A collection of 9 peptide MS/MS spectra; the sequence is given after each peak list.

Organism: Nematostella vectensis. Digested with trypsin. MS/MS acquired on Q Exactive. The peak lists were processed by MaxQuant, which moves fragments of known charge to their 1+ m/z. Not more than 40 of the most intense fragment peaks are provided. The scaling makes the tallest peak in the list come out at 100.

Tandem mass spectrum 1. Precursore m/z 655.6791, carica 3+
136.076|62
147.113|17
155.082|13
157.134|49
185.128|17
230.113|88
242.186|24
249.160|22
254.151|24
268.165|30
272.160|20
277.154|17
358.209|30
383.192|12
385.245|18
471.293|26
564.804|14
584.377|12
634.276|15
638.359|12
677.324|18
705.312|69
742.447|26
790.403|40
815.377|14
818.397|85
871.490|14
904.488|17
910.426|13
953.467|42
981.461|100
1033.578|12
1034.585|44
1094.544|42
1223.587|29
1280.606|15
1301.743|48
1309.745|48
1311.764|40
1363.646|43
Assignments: y2 +PN at 230.113 | y3 +K at 358.209 | y4 +L at 471.293 | y5 +L at 584.377 | y7 +GT at 742.447 | y8 +E at 871.490 | b2 +AL at 185.128 | b6 at 705.312 | b7 +I at 818.397 | b8 +Y at 981.461 | b9 +L at 1094.544 | b10 +E at 1223.587 | b11 +G at 1280.606 | b12-H2O at 1363.646 | a2 at 157.134 | a7 at 790.403 | a8 at 953.467 | internal LK at 242.186 | internal IY-CO at 249.160 | internal GTL-H2O at 254.151 | internal GTL at 272.160 | internal IY at 277.154 | internal GTLL at 385.245 | imm(Y) at 136.076
Proposed peptide: ALMDHHIYLEGTLLKPN (prob. 99%)
Calculated monoisotopic mass: 1964.0190 Da; Intensity explained: 71%; Backbone bonds with an ion: 11 of 16; From protein: Fructose-bisphosphate aldolase (NEMVEDRAFT_v1g244812, A7SF13); Protein positions: 214-230; Termini: one end was not made by the enzyme

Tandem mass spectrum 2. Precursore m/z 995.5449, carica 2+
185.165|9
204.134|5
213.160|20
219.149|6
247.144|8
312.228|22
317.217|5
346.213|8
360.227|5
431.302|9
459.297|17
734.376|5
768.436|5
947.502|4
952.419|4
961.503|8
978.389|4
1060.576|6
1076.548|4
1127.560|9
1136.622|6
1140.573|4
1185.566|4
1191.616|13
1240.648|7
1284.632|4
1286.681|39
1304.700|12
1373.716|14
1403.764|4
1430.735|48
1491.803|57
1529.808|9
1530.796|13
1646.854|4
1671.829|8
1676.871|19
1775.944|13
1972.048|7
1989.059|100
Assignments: y8 at 734.376 | y10 +NI at 961.503 | y11 +V at 1060.576 | y12 +M at 1191.616 | y13 +L at 1304.700 | y14 +V at 1403.764 | y16 +NE at 1646.854 | y13-H2O at 1286.681
Proposed peptide: LTKNEVLMVNIGSLSTGGR via the M+1 peak (prob. 90%)
Calculated monoisotopic mass: 1988.0725 Da; Intensity explained: 17%; Backbone bonds with an ion: 7 of 18; From protein: protein-synthesizing GTPase (NEMVEDRAFT_v1g187927, A7SBR9); Protein positions: 395-413

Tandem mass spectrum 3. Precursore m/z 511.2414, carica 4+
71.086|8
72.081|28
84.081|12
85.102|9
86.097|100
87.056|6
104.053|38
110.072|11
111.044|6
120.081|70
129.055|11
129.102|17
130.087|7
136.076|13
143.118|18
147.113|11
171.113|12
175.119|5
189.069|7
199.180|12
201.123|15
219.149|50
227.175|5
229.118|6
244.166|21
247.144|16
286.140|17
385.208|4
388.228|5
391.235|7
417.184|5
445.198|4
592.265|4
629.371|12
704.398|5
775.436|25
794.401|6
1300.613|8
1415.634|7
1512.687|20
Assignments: y1 +K at 147.113 | y12 at 1300.613 | y13 +D at 1415.634 | y14 +P at 1512.687 | b2 +MG at 189.069 | b4 +LD at 417.184 | y1-H2O at 129.102 | y1-NH3 at 130.087 | internal GL-CO at 143.118 | internal GL at 171.113 | internal LD-CO at 201.123 | internal LD at 229.118 | internal GLD at 286.140 | imm(K-NH3) at 84.081 | imm(L/I) at 86.097 | imm(M) at 104.053 | imm(H) at 110.072 | imm(F) at 120.081
Proposed peptide: MGLDLPDGGHLTHGFMTDK (prob. 90%)
Calculated monoisotopic mass: 2040.9397 Da; Intensity explained: 59%; Backbone bonds with an ion: 6 of 18; From protein: Serine hydroxymethyltransferase (NEMVEDRAFT_v1g129467, A7SS63); Protein positions: 129-147; Termini: one end was not made by the enzyme

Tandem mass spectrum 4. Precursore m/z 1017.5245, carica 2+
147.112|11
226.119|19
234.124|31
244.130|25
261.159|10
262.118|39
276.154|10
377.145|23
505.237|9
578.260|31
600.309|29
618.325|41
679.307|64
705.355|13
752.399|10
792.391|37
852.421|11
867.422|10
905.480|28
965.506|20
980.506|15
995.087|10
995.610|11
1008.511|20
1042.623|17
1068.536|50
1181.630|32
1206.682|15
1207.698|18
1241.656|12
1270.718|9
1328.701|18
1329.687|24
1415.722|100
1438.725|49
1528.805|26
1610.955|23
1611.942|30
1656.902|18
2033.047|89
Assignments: y1 +K at 147.112 | y2 +E at 276.154 | y5 +GNM at 578.260 | y6 +T at 679.307 | y7 +I at 792.391 | y8 +L at 905.480 | y9 +Y at 1068.536 | y10 +L at 1181.630 | y11 +F at 1328.701 | y12 +S at 1415.722 | y13 +L at 1528.805 | y14 +K at 1656.902 | b2 +NF at 262.118 | b3 +D at 377.145 | b4 +K at 505.237 | b5 +L at 618.325 | b6 +S at 705.355 | b7 +F at 852.421 | b8 +L at 965.506 | b10 +YL at 1241.656 | b5-H2O at 600.309 | a2 at 234.124 | precursor-NH3^2+ at 1008.511 | precursor at 2033.047 | internal DK at 244.130 | internal FL at 261.159
Proposed peptide: NFDKLSFLYLITGNMEK via the M+1 peak (prob. 99%)
Calculated monoisotopic mass: 2032.0339 Da; Intensity explained: 76%; Backbone bonds with an ion: 13 of 16

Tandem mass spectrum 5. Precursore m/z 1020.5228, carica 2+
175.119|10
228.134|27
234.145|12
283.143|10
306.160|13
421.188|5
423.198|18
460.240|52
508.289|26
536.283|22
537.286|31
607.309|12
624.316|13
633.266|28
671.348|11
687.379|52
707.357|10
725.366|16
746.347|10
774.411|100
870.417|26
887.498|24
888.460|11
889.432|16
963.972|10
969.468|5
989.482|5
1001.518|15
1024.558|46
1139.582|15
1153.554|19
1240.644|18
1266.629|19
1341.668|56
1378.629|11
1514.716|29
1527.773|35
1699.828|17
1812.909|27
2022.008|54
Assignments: y1 +R at 175.119 | y7 at 687.379 | y8 +S at 774.411 | y9 +I at 887.498 | y10 +H at 1024.558 | y11 +D at 1139.582 | y12 +T at 1240.644 | y13 +T at 1341.668 | y13^2+ at 671.348 | y15 +SV at 1527.773 | y17 +GD at 1699.828 | y18 +L at 1812.909 | y19^2+ +N at 963.972 | b2 +LN at 228.134 | b11 at 1153.554 | b12 +I at 1266.629
Proposed peptide: LNLGDSVTTDHISPAGSISR (prob. 99%)
Calculated monoisotopic mass: 2039.0283 Da; Intensity explained: 52%; Backbone bonds with an ion: 12 of 19; From protein: Cytoplasmic aconitate hydratase (NEMVEDRAFT_v1g93721, A7RU37); Protein positions: 642-661; Termini: one end was not made by the enzyme

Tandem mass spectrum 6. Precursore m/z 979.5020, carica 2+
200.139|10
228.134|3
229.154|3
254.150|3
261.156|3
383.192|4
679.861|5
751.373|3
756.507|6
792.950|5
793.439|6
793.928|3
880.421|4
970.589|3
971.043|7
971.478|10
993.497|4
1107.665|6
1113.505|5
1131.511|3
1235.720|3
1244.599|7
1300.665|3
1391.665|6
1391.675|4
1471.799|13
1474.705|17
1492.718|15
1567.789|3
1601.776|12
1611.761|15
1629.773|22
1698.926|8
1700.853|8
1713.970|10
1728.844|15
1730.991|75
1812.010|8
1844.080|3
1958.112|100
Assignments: y2 +PL at 229.154 | b10 at 1131.511 | b11 +L at 1244.599 | b12 +F at 1391.675 | b13 +T at 1492.718 | b14 +H at 1629.773 | b15 +V at 1728.844 | b10-H2O at 1113.505 | b13-H2O at 1474.705 | b14-H2O at 1611.761 | a14 at 1601.776 | a15 at 1700.853
Proposed peptide: RTHNGESVSYLFTHVPL via the M+1 peak (prob. 90%)
Calculated monoisotopic mass: 1955.9854 Da; Intensity explained: 28%; Backbone bonds with an ion: 6 of 16; From protein: ribose-phosphate diphosphokinase (NEMVEDRAFT_v1g180130, A7RNC7); Protein positions: 302-318

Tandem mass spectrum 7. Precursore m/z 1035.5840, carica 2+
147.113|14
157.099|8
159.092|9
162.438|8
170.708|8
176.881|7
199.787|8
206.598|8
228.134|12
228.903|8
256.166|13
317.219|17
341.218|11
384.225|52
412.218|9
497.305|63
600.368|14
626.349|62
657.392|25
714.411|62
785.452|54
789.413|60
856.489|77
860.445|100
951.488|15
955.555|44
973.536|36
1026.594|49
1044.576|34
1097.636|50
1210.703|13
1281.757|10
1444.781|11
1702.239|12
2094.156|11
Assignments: y1 +K at 147.113 | y3 +GI at 317.219 | y6 +PSV at 600.368 | y7 +G at 657.392 | y8 +G at 714.411 | y9 +A at 785.452 | y10 +A at 856.489 | y11 +V at 955.555 | y12 +A at 1026.594 | y13 +A at 1097.636 | y14 +L at 1210.703 | y15 +A at 1281.757 | b1 +[Carbamyl]-L at 157.099 | b2 +V at 256.166 | b3 +Q at 384.225 | b4 +I at 497.305 | b5 +E at 626.349 | b6 +Y at 789.413 | b7 +A at 860.445 | b8 +L at 973.536 | b9 +A at 1044.576 | internal VQ at 228.134 | internal VQI at 341.218
Proposed peptide: [Carbamyl]-LVQIEYALAAVAAGGPSVGIK (prob. 90%)
Calculated monoisotopic mass: 2069.1521 Da; Intensity explained: 88%; Backbone bonds with an ion: 17 of 20; From protein: Proteasome subunit alpha type (NEMVEDRAFT_v1g165493, A7S263); Protein positions: 18-38

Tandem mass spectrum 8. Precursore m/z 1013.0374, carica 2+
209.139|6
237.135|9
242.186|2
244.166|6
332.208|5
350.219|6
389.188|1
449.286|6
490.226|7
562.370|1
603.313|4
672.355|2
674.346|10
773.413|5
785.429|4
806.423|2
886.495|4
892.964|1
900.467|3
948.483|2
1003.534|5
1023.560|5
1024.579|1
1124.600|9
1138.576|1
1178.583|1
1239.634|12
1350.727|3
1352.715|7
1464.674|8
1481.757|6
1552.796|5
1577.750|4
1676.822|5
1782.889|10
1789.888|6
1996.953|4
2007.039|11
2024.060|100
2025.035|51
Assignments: y4 at 490.226 | y5 +I at 603.313 | y6 +A at 674.346 | y7 +V at 773.413 | y8 +L at 886.495 | y9 +H at 1023.560 | y10 +T at 1124.600 | y11 +D at 1239.634 | y12 +I at 1352.715 | y13 +E at 1481.757 | y14 +A at 1552.796 | y16 +TE at 1782.889 | y17^2+ +L at 948.483 | b2 +KL at 242.186 | b6 at 672.355 | b8 +ID at 900.467 | b10 +TH at 1138.576 | b12 +LV at 1350.727 | precursor-H2O^2+ at 1003.534 | precursor at 2024.060 | internal HLV at 350.219
Proposed peptide: KLTEAEIDTHLVAIAERD via the M+1 peak (prob. 99%)
Calculated monoisotopic mass: 2023.0586 Da; Intensity explained: 61%; Backbone bonds with an ion: 13 of 17; From protein: Proteasome subunit alpha type (NEMVEDRAFT_v1g238636, A7RIX7); Protein positions: 229-246

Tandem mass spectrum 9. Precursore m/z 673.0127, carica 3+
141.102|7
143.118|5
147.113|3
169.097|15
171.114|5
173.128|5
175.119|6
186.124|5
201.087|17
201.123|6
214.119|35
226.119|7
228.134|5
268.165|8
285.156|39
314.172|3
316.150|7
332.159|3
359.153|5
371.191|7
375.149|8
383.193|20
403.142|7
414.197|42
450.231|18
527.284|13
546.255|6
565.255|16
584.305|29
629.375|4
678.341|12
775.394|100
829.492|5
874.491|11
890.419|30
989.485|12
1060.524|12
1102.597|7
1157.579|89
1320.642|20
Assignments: y1 +R at 175.119 | y4 +STS at 450.231 | y5 +D at 565.255 | y6 +L at 678.341 | y7 +P at 775.394 | y8 +D at 890.419 | y9 +V at 989.485 | y10 +A at 1060.524 | y11 +P at 1157.579 | y12 +Y at 1320.642 | b2 +[Carbamyl]-GI at 214.119 | b3 +A at 285.156 | b4 +E at 414.197 | b5 +L at 527.284 | b6 +G at 584.305 | a2 at 186.124 | internal PA-CO at 141.102 | internal LG-CO at 143.118 | internal PA at 169.097 | internal LG at 171.114 | internal AE at 201.087 | internal PAV at 268.165 | internal IAE at 314.172 | internal LDS at 316.150 | internal YPA at 332.159 | internal AELG at 371.191 | internal PAVD at 383.193
Proposed peptide: [Carbamyl]-GIAELGIYPAVDPLDSTSR (prob. 90%)
Calculated monoisotopic mass: 2016.0164 Da; Intensity explained: 88%; Backbone bonds with an ion: 15 of 18; From protein: ATP synthase subunit beta (NEMVEDRAFT_v1g230667, A7SPP0); Protein positions: 276-294